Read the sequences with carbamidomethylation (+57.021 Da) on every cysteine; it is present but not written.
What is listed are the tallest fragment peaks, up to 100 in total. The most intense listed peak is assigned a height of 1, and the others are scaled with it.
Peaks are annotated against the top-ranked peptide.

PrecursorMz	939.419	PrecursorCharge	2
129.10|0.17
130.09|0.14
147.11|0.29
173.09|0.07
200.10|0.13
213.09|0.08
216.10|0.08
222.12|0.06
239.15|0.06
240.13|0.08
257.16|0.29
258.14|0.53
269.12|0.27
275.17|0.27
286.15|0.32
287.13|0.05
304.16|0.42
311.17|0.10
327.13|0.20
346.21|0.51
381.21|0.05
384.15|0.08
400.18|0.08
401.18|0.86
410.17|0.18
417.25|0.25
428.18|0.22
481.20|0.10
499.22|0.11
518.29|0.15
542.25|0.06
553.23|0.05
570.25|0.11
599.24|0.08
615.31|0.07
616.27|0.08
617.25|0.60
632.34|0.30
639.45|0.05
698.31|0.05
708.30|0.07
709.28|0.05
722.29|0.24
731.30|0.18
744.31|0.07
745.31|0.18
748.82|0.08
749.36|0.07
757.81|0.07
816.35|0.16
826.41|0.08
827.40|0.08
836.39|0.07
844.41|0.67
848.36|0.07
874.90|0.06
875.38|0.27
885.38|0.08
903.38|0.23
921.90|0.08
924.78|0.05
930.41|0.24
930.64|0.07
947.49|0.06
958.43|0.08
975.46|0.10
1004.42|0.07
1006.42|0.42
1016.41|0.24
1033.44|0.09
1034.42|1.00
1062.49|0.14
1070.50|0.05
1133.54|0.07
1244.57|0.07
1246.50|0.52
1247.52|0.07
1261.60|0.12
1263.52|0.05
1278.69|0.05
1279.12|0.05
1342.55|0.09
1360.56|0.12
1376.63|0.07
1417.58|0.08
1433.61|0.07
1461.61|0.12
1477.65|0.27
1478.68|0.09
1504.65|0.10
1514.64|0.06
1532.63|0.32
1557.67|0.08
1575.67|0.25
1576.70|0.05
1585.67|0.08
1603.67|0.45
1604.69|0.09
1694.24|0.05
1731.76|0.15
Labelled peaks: 129.10 y1-H2O+, 130.09 y1-NH3+, 147.11 y1+, 173.09 int(TA), 200.10 int(QA), 213.09 int(PD), 216.10 int(NT), 257.16 y2-H2O+, 258.14 y2-NH3+, 269.12 b2-NH3+, 275.17 y2+, 286.15 b2+, 287.13 int(QAS), 327.13 int(PDN), 346.21 y3+, 384.15 b3-NH3+, 401.18 b3+, 417.25 y4+, 428.18 int(PDNT), 499.22 int(PDNTA), 518.29 y5+, 570.25 int(PDNTAA), 599.24 b5-H2O+, 615.31 y6-NH3+, 617.25 b5+, 632.34 y6+, 722.29 b13-H2O++, 731.30 b13++, 745.31 b6+, 757.81 b14-H2O++, 816.35 b7+, 826.41 y8-H2O+, 827.40 y8-NH3+, 844.41 y8+, 874.90 y16++, 885.38 b8-H2O+, 903.38 b8+, 930.41 precursor-H2O++, 958.43 y9-NH3+, 975.46 y9+, 1006.42 a9+, 1016.41 b9-H2O+, 1034.42 b9+, 1062.49 y10+, 1133.54 y11+, 1244.57 y12-NH3+, 1246.50 b11+, 1261.60 y12+, 1342.55 b12-H2O+, 1360.56 b12+, 1376.63 y13+, 1477.65 y14+, 1532.63 b14+, 1575.67 y15-NH3+, 1585.67 b15-H2O+, 1603.67 b15+
Suggested sequence: ERN[+0.9840]TDQASMPDNTAAQK (0.99)
Explained intensity: 77%
Cleavages seen: 15 of 16
Order taken from the database: P10-D11

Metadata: The specimen is from Homo sapiens. Experimental condition: clinical group: histologically normal; time: adult; material: urinary bladder; extract: SDS-PAGE gel protein fractionation; method: gel fractionation, LTQ Orbitrap Elite; fraction: 04. The digest was prepared with trypsin. Precursor fragmentation: HCD.